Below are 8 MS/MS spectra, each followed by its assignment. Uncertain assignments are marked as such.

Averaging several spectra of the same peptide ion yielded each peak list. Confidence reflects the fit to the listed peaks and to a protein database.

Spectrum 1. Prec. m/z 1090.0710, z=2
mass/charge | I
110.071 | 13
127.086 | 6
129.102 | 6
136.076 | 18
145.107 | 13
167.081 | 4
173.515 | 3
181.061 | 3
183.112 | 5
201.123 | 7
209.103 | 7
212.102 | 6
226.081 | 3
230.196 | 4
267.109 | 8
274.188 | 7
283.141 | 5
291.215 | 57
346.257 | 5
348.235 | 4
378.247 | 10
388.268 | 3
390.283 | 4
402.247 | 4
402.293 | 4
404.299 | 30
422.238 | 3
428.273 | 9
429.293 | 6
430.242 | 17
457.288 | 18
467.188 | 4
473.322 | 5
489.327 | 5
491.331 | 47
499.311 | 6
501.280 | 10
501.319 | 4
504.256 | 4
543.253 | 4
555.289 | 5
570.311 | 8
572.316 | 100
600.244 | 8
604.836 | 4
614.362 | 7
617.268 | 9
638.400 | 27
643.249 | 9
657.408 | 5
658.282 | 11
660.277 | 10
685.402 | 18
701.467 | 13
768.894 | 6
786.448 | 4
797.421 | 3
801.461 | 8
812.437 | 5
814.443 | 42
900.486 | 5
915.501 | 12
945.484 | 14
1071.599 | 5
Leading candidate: [+144.1021]-IAQDLEMYGVNYFSIK[+144.1021]
Certainty: 0.99
PTMs: an iTRAQ 4-plex tag on the N-terminus and an iTRAQ 4-plex tag on K16 | Bonds covered: 12 of 15 | Order not fixed by the main ion series: I1-Q3, G9-V10
Peak identities: 136.076 -> imm. Y; 145.107 -> tag ion; 183.112 -> internal SI-H2O; 201.123 -> internal SI; 230.196 -> a1; 274.188 -> y1-NH3; 291.215 -> y1; 404.299 -> y2; 429.293 -> a3; 457.288 -> b3; 473.322 -> y3-H2O; 491.331 -> y3; 555.289 -> b4-NH3; 572.316 -> b4; 638.400 -> y4; 657.408 -> a5; 685.402 -> b5; 786.448 -> a6; 797.421 -> b6-NH3; 801.461 -> y5; 814.443 -> b6; 915.501 -> y6; 945.484 -> b7; 1071.599 -> y8

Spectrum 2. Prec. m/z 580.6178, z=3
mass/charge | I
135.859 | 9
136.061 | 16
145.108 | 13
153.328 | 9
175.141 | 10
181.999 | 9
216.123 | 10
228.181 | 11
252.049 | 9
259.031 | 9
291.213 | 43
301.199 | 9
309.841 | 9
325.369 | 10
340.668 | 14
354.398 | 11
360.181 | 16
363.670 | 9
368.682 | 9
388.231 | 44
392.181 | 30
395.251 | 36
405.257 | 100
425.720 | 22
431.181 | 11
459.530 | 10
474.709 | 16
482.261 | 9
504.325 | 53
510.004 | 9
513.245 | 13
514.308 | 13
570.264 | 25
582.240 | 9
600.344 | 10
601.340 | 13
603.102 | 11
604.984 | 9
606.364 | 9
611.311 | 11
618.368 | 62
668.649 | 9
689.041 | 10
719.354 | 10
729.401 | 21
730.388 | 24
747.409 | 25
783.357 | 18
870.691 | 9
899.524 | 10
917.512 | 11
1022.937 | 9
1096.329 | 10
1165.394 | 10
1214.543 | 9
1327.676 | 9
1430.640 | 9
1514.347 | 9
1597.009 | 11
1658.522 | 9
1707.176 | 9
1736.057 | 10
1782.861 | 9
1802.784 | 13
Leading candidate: [+144.1021]-IHM[+15.9949]S[+79.9663]NGIENVNK[+144.1021]
Certainty: 0.99
PTMs: an iTRAQ 4-plex tag on the N-terminus, oxidation on M3, phosphorylation on S4 and an iTRAQ 4-plex tag on K12 | Bonds covered: 7 of 11 | Order not fixed by the main ion series: I1-H2, M3-N5, G6-I7
Peak identities: 145.108 -> tag ion; 291.213 -> y1; 388.231 -> y2-NH3; 395.251 -> b2; 405.257 -> y2; 504.325 -> y3; 601.340 -> y4-NH3; 611.311 -> b4-H3PO4; 618.368 -> y4; 729.401 -> y5-H2O; 730.388 -> y5-NH3; 747.409 -> y5; 917.512 -> y7

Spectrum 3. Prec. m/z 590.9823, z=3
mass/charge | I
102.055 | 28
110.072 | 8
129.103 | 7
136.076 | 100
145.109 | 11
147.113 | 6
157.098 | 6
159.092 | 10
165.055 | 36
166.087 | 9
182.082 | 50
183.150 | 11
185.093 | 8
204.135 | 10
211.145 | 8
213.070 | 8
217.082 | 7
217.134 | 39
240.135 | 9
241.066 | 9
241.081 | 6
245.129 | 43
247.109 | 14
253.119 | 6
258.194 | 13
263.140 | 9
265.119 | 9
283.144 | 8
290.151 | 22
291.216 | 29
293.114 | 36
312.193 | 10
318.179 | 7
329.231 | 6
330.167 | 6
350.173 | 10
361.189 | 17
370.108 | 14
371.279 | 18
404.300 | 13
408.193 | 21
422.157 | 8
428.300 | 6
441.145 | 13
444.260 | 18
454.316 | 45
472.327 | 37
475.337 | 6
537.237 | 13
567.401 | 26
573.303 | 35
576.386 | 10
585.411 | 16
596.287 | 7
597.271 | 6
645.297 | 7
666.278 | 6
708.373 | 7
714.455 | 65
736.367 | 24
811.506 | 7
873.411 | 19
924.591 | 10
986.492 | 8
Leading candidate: [+144.1021]-IITIEPLPFYEEY
Certainty: 0.99
PTMs: an iTRAQ 4-plex tag on the N-terminus | Bonds covered: 8 of 12 | Order not fixed by the main ion series: P8-E12
Peak identities: 102.055 -> imm. E; 136.076 -> imm. Y; 145.109 -> tag ion; 182.082 -> y1; 258.194 -> b1; 293.114 -> y2-H2O; 371.279 -> b2; 408.193 -> internal PFY; 422.157 -> y3-H2O; 454.316 -> b3-H2O; 472.327 -> b3; 537.237 -> internal PFYE; 567.401 -> b4-H2O; 585.411 -> b4; 666.278 -> internal PFYEE; 714.455 -> b5; 811.506 -> b6; 924.591 -> b7

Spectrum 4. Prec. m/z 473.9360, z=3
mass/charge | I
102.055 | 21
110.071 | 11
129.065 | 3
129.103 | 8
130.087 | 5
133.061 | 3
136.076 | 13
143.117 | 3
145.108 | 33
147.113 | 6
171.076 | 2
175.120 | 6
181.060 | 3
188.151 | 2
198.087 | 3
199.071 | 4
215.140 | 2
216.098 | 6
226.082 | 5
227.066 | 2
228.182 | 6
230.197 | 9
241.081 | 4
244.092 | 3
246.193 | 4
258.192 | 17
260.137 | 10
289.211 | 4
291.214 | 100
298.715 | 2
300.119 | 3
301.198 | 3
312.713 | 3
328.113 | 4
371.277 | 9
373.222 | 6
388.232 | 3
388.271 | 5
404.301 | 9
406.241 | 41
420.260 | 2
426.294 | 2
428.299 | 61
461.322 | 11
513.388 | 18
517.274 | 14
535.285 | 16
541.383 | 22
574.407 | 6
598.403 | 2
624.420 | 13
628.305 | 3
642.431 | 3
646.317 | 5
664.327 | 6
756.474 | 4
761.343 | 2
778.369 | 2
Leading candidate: [+144.1021]-LLGLTNEEDK[+144.1021]
Certainty: 0.99
PTMs: an iTRAQ 4-plex tag on the N-terminus and an iTRAQ 4-plex tag on K10 | Bonds covered: 9 of 9 | Order not fixed by the main ion series: none
Peak identities: 102.055 -> imm. E; 145.108 -> tag ion; 198.087 -> internal TN-H2O; 215.140 -> internal LT; 216.098 -> internal TN; 226.082 -> internal NE-H2O; 230.197 -> a1; 244.092 -> internal NE; 258.192 -> b1; 291.214 -> y1; 371.277 -> b2; 388.232 -> y2-H2O; 406.241 -> y2; 428.299 -> b3; 513.388 -> a4; 517.274 -> y3-H2O; 535.285 -> y3; 541.383 -> b4; 624.420 -> b5-H2O; 642.431 -> b5; 646.317 -> y4-H2O; 664.327 -> y4; 756.474 -> b6; 761.343 -> y5-NH3; 778.369 -> y5

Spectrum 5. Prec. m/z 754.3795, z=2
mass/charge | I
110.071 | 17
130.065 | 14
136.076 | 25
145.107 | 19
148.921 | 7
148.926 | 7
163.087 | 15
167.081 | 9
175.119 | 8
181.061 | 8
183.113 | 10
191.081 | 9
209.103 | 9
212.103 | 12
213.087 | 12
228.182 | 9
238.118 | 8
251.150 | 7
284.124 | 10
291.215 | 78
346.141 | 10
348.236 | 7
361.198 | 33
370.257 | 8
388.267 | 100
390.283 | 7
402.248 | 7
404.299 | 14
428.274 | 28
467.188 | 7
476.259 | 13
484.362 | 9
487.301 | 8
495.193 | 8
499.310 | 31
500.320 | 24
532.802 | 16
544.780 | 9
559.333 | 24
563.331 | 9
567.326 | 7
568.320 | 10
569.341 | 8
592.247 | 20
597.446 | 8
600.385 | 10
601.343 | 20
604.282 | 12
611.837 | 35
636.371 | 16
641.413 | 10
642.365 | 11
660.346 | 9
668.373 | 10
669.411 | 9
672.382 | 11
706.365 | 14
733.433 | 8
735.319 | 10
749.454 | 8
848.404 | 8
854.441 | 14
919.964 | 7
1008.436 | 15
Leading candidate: [+144.1021]-ILEC[+57.0215]LMNEWR
Certainty: 0.90
PTMs: an iTRAQ 4-plex tag on the N-terminus and carbamidomethylation on C4 | Bonds covered: 6 of 9 | Order not fixed by the main ion series: I1-E3, N7-E8
Peak identities: 145.107 -> tag ion; 175.119 -> y1; 361.198 -> y2; 500.320 -> b3; 604.282 -> y4; 660.346 -> b4; 735.319 -> y5; 848.404 -> y6; 1008.436 -> y7

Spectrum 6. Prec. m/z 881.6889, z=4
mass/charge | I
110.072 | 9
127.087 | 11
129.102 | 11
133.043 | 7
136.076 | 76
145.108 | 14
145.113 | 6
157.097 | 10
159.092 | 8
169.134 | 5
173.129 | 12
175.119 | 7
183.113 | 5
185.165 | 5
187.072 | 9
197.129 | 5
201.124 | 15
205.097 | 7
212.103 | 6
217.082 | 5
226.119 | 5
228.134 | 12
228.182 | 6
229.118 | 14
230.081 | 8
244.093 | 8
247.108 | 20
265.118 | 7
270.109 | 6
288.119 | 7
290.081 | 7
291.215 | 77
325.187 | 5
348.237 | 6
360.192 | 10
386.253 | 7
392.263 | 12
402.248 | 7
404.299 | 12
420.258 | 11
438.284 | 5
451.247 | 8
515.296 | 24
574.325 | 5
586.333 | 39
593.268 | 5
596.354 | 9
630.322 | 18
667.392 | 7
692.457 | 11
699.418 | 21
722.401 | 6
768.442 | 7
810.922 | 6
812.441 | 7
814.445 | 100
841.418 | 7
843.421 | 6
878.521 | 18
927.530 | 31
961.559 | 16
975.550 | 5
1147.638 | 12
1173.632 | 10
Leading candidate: [+144.1021]-LQEALDLYTVFGETDAC[+57.0215]ELWM[+15.9949]GEK[+144.1021]EK[+144.1021]
Certainty: 0.70
Also possible: [+144.1021]-LQEALDLYTVFGETDAC[+57.0215]ELW[+15.9949]MGEK[+144.1021]EK[+144.1021] (prob. 0.20)
Positional isomers that this scan does not fully resolve.
Peak identities (best match): 133.043 -> imm. C(cam); 136.076 -> imm. Y; 145.108 -> tag ion; 159.092 -> imm. W; 173.129 -> internal TV-CO; 183.113 -> internal TV-H2O; 187.072 -> internal GE; 201.124 -> internal TV; 205.097 -> internal FG; 217.082 -> internal TD; 229.118 -> internal LD; 247.108 -> internal YT-H2O; 265.118 -> internal YT; 270.109 -> internal GET-H2O; 288.119 -> internal GET; 290.081 -> internal C[+57.0215]E; 291.215 -> y1; 386.253 -> b2; 402.248 -> y2-H2O; 420.258 -> y2; 515.296 -> b3; 586.333 -> b4; 692.457 -> y3; 699.418 -> b5; 814.445 -> b6; 878.521 -> y5; 927.530 -> b7; 961.559 -> y6-CH4SO; 1147.638 -> y7-CH4SO; 1173.632 -> b9-H2O

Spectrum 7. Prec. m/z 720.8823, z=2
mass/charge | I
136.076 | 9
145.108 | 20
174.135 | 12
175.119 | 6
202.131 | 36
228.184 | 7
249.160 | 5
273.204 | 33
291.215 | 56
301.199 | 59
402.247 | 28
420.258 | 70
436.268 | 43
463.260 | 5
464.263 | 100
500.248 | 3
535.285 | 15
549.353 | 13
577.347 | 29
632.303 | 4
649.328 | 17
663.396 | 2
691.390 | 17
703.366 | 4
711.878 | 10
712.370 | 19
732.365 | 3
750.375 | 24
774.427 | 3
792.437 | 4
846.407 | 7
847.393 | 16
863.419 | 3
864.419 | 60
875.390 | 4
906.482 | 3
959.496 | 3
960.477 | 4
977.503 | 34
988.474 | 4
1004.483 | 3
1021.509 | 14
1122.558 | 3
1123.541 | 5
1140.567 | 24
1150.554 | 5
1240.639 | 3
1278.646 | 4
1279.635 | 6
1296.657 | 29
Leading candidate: [+144.1021]-GVYINTNDEK[+144.1021]
Certainty: 0.99
PTMs: an iTRAQ 4-plex tag on the N-terminus and an iTRAQ 4-plex tag on K10 | Bonds covered: 9 of 9 | Order not fixed by the main ion series: none
Peak identities: 136.076 -> imm. Y; 145.108 -> tag ion; 174.135 -> a1; 202.131 -> b1; 273.204 -> a2; 291.215 -> y1; 301.199 -> b2; 402.247 -> y2-H2O; 420.258 -> y2; 436.268 -> a3; 464.263 -> b3; 535.285 -> y3; 549.353 -> a4; 577.347 -> b4; 632.303 -> y4-NH3; 649.328 -> y4; 663.396 -> a5; 691.390 -> b5; 711.878 -> precursor-H2O^2; 712.370 -> precursor-NH3^2; 732.365 -> y5-H2O; 750.375 -> y5; 774.427 -> b6-H2O; 792.437 -> b6; 846.407 -> y6-H2O; 847.393 -> y6-NH3; 864.419 -> y6; 906.482 -> b7; 959.496 -> y7-H2O; 960.477 -> y7-NH3; 977.503 -> y7; 1004.483 -> b8-NH3; 1021.509 -> b8; 1122.558 -> y8-H2O; 1123.541 -> y8-NH3; 1140.567 -> y8; 1150.554 -> b9

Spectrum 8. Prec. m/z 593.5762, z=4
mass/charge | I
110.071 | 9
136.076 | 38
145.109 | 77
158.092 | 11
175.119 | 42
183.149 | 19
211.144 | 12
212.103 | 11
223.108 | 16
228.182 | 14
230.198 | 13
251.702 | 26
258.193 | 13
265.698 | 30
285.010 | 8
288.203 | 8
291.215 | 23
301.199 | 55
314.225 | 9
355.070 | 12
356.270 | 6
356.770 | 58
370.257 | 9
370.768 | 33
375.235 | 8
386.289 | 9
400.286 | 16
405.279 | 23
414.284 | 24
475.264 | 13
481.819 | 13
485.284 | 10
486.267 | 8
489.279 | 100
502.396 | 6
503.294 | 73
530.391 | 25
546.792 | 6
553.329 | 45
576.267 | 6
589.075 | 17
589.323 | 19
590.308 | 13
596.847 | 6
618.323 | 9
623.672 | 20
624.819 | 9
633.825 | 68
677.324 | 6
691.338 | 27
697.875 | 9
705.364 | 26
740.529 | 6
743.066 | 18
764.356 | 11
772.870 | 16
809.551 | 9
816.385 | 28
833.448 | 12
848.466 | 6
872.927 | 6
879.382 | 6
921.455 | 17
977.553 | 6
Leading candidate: [+144.1021]-IK[+144.1021]PLSYDSSDK[+144.1021]SDQSLR
Certainty: 0.99
PTMs: an iTRAQ 4-plex tag on the N-terminus, an iTRAQ 4-plex tag on K2 and an iTRAQ 4-plex tag on K11 | Bonds covered: 15 of 16 | Order not fixed by the main ion series: K11-S12
Peak identities: 136.076 -> imm. Y; 145.109 -> tag ion; 158.092 -> y1-NH3; 175.119 -> y1; 183.149 -> internal PL-CO; 211.144 -> internal PL; 230.198 -> a1; 258.193 -> b1; 265.698 -> b2^2; 288.203 -> y2; 314.225 -> b3^2; 370.257 -> internal K[+144.1021]P; 370.768 -> b4^2; 375.235 -> y3; 405.279 -> b5-H2O^2; 414.284 -> b5^2; 475.264 -> internal SDK[+144.1021]; 485.284 -> y4-H2O; 486.267 -> y4-NH3; 489.279 -> y7^2; 502.396 -> a2; 503.294 -> y4; 530.391 -> b2; 546.792 -> y8^2; 553.329 -> b7^2; 576.267 -> internal PLSYD; 589.075 -> precursor-H2O^4; 589.323 -> precursor-NH3^4; 590.308 -> y9^2; 596.847 -> b8^2; 618.323 -> y5; 623.672 -> b13^3; 624.819 -> y10-H2O^2; 633.825 -> y10^2; 691.338 -> y11^2; 697.875 -> b10^2; 740.529 -> b4; 764.356 -> y12-NH3^2; 772.870 -> y12^2; 809.551 -> b5-H2O; 816.385 -> y13^2; 872.927 -> y14^2; 921.455 -> y15^2; 977.553 -> y7

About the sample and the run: The sample originates from Plasmodium falciparum. These are HCD spectra.